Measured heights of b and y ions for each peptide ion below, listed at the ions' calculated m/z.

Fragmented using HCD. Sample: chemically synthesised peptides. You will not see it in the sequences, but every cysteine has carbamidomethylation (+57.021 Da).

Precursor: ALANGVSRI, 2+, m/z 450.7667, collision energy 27
132.102 <3> y1
185.128 <53> b2
256.166 <10> b3
288.203 <1> y2
323.188 <3> y6 2+
358.706 <2> y7 2+
370.208 <2> b4
375.235 <20> y3
415.248 <2> y8 2+
474.303 <8> y4
531.325 <33> y5
645.368 <52> y6
716.405 <100> y7
829.489 <2> y8

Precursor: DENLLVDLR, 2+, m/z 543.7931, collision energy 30
175.119 <7> y1
245.077 <37> b2
288.203 <64> y2
359.120 <55> b3
403.230 <24> y3
472.204 <19> b4
502.298 <63> y4
585.288 <3> b5
615.382 <100> y5
728.466 <34> y6
842.509 <43> y7

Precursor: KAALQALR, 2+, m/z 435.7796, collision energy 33
175.119 <31> y1
200.139 <5> b2
271.176 <7> b3
288.203 <4> y2
359.240 <8> y3
487.299 <23> y4
583.356 <2> b6
600.383 <24> y5
671.420 <71> y6
696.440 <1> b7
742.457 <100> y7